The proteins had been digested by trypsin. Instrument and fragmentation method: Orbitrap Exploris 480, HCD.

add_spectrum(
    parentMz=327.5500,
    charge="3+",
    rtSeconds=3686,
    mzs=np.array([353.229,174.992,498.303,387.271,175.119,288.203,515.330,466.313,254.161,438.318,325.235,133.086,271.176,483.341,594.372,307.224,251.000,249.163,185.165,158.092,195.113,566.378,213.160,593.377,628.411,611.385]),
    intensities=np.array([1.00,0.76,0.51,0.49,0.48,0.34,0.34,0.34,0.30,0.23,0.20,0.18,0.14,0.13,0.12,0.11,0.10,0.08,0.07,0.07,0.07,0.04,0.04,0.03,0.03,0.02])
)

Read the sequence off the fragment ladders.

With a charge of 3+, the precursor at m/z 327.5500 amounts to 979.628 Da as a neutral molecule.

We read the y series from the C-terminus, starting from water plus a proton (19.018):
y1 175.119: +156.101 = R
y2 288.203: +113.084 = L/I
y3 387.271: +99.068 = V
y4 515.330: +128.059 = Q
y5 628.411: +113.081 = L/I
Interval from the last y ion to the full peptide (MH+): 352.22 = a stretch that the mass alone does not identify

Reading from the N-terminal end, the b series starts at a proton (1.007):
b2 254.161: +253.154 = possibly P + R (order not shown)
b3 353.229: +99.068 = V
b4 466.313: +113.084 = L/I
b5 594.372: +128.059 = Q
Taking water and the last b ion from MH+ leaves 368.25 = a stretch that the mass alone does not identify

Combined: [gap 253.154]VLQVLR. These steps give only the mass of each gap. Leu and Ile weigh the same, so both are written L.

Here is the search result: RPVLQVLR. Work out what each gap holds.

The gap of 253.154 is RP, calculated 253.154.
Calculated mass 979.629 Da; observed 979.628 Da.

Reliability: 0.99
Assigned peaks:
- 158.092: y1-17
- 175.119: y1
- 185.165: VL-28 internal
- 213.160: VL internal
- 254.161: b2
- 271.176: y2-17
- 288.203: y2
- 325.235: a3
- 353.229: b3
- 387.271: y3
- 438.318: a4
- 466.313: b4
- 498.303: y4-17
- 515.330: y4
- 566.378: a5
- 594.372: b5
- 611.385: y5-17
- 628.411: y5